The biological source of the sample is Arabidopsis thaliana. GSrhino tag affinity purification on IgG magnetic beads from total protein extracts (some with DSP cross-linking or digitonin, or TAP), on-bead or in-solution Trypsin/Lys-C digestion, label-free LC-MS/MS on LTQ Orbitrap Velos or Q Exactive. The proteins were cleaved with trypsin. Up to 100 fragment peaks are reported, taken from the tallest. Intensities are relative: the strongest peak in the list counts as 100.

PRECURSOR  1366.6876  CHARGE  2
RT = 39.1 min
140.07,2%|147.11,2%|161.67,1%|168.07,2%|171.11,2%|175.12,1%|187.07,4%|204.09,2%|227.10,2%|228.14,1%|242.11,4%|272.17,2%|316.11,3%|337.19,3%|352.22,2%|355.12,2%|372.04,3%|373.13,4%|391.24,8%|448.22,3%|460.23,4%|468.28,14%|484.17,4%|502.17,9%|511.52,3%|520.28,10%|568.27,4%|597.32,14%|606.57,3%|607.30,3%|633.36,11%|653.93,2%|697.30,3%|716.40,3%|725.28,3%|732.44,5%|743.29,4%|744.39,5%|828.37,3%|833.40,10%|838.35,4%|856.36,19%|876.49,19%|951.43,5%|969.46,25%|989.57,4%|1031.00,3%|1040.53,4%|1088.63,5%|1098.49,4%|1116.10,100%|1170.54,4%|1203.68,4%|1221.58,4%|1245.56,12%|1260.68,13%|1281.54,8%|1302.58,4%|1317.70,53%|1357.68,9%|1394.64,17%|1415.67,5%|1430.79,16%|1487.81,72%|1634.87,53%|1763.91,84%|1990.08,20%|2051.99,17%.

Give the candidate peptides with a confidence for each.
1) EGGEEPGSLIEFGLGGDVLGSVLEMIK 99%

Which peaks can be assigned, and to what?
147.11 = y1 | 171.11 = GL internal | 187.07 = b2 | 227.10 = EP internal | 242.11 = PGS internal | 316.11 = GEE internal | 355.12 = b4-18 | 373.13 = b4 | 391.24 = y3 | 468.28 = PGSLI internal | 484.17 = b5-18 | 502.17 = b5 | 520.28 = y4 | 597.32 = PGSLIE internal | 633.36 = y5 | 732.44 = y6 | 743.29 = b8 | 828.37 = a9 | 838.35 = b9-18 | 856.36 = b9 | 876.49 = y8 | 951.43 = b10-18 | 969.46 = b10 | 989.57 = y9 | 1088.63 = y10 | 1098.49 = b11 | 1116.10 = y22^2 | 1245.56 = b12 | 1260.68 = y12 | 1302.58 = b13 | 1317.70 = y13 | 1357.68 = precursor-18^2 | 1415.67 = b14 | 1430.79 = y14 | 1487.81 = y15 | 1634.87 = y16 | 1763.91 = y17 | 1990.08 = y19

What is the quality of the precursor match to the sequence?
m/z (calc) = 1366.6886; error = -0.7 ppm.

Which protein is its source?
Eukaryotic translation initiation factor 4G (EIF4G, Q76E23), residues 1664 to 1690 (shared; other genes: 3).